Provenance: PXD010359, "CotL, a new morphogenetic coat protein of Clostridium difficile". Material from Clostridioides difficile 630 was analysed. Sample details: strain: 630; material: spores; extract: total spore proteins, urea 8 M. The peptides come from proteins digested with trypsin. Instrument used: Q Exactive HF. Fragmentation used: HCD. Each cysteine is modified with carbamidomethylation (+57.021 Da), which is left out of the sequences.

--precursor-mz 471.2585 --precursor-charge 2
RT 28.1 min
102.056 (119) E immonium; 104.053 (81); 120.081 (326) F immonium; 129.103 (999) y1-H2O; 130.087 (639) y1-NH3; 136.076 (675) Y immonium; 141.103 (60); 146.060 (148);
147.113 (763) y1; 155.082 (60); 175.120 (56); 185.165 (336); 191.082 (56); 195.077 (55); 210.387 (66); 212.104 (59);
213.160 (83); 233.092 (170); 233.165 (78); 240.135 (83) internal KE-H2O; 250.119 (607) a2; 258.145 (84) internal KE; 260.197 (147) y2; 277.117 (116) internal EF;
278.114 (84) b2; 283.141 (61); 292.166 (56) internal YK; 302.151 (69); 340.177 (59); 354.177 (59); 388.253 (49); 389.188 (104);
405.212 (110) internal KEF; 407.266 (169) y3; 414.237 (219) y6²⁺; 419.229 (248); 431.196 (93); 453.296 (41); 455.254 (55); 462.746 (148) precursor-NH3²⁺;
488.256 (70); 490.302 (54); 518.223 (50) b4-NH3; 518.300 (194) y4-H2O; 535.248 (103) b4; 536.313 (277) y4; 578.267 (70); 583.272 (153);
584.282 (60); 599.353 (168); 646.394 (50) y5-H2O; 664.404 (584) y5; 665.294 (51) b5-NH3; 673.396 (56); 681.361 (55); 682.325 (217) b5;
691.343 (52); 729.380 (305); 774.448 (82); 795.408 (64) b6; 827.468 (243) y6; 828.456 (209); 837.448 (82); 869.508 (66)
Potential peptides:
* NYKEFIK [0.99]
Modified residues: none
Precursor mass error: +0.7 ppm
Matched intensity: 66%
Cleavages seen: 6 of 6
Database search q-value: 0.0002
Precursor neutral mass: 940.502 Da
Residues the ladder does not order: none